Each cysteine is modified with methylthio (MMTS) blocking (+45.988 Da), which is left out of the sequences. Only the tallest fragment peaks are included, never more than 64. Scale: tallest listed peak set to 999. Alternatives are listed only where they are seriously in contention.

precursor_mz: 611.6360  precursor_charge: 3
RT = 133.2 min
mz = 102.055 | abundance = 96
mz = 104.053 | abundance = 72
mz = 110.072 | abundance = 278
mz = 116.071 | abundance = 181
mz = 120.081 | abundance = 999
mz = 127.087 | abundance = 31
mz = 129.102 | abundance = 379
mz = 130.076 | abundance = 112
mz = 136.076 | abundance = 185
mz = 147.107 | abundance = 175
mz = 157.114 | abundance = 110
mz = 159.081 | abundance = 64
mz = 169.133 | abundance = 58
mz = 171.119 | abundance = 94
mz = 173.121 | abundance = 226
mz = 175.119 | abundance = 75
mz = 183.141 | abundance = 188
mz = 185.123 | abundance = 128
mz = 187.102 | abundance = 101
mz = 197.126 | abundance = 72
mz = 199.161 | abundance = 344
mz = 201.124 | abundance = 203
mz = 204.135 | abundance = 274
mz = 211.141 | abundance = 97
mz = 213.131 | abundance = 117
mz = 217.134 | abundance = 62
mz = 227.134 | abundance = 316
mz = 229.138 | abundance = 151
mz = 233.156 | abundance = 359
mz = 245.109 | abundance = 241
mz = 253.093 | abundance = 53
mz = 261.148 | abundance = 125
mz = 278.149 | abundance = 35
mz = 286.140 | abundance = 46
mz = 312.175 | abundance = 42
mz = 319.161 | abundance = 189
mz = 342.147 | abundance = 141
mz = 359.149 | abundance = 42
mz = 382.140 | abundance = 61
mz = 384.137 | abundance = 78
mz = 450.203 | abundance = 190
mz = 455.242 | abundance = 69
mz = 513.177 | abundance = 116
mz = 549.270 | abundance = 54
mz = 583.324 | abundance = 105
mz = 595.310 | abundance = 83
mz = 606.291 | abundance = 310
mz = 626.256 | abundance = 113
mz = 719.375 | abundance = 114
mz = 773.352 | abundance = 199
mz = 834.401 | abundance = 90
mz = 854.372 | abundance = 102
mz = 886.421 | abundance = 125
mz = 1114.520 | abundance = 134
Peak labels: 204.14 (y2), 319.16 (y3), 450.20 (y4), 549.27 (y5), 606.29 (y6), 719.38 (y7), 834.40 (y8), 595.31 (y11 2+), 886.42 (b7), 1114.52 (b9), 129.10 (y1-H2O), 286.14 (DIG internal), 384.14 (MDH internal), 513.18 (MDHE internal), 102.06 (immonium E), 104.05 (immonium M), 110.07 (immonium H), 120.08 (immonium F)
Hits:
1) FLMDHELLDIGVMDGK 0.99
PTMs: none | Molecular formula: C81H129N19O25S2 | Precursor error: +0.7 ppm | Cleavages seen: 9 of 15 | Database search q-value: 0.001 | Precursor neutral mass: 1831.886 Da

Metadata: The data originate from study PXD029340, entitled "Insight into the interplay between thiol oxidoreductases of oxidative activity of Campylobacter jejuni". The sample under study is from Campylobacter jejuni subsp. jejuni 81116. The study characterises the oxidative Dsb disulfide-bond system of Campylobacter jejuni, combining structural and biochemical work on two monomeric DsbA proteins. Comparative proteomics of periplasmic extracts compared wild-type cells with a double mutant lacking DsbA1 and C8J_1298, with three biological replicates each, to identify Dsb substrates. Sample conditions: strain: 81116; genome: CP000814; material: cells; extract: periplasmic proteins (osmotic shock, TCA precipitation); medium: BHI with 5% fetal bovine serum; time: 16-18 h; setting: microaerobic, 37 °C. enzyme=trypsin. Source instrument: Q Exactive.